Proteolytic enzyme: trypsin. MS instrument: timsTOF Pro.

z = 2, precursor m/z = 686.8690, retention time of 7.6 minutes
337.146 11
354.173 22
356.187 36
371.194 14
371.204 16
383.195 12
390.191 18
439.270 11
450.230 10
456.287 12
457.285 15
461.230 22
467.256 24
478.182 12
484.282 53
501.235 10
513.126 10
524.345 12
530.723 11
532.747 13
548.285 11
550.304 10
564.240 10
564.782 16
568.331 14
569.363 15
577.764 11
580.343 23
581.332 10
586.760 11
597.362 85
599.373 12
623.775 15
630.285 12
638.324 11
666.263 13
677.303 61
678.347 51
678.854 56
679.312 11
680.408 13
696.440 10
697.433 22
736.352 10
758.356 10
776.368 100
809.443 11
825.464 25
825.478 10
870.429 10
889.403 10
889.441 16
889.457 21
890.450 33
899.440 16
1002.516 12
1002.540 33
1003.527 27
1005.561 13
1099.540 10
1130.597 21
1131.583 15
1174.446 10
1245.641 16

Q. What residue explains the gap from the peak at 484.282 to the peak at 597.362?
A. Observed 113.080, residue mass 113.084, matched to leucine or isoleucine (L/I).

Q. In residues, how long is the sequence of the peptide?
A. 12 amino acid residues.

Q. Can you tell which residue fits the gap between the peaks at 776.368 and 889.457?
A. The observed gap, 113.089, agrees with the residue mass of leucine or isoleucine (L/I), 113.084.

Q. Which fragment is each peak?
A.
y3 +ENK	390.191
y4 +A	461.230
y6 +ES	677.303
y7 +V	776.368
y8 +I	889.457
y9 +L	1002.540
y10 +Q	1130.597
b3 +KNQ	371.204
b4 +L	484.282
b5 +I	597.362
b6 +V	696.440
b7 +E	825.478
y7-H2O	758.356
b3-NH3	354.173
b4-NH3	467.256
b5-NH3	580.343
b10-NH3^2+	548.285
a4	456.287
precursor-NH3^2+	678.347
internal NQL	356.187
precursor-NH3^2+ isotope	678.854

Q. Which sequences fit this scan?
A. KNQLIVESAENK (confident)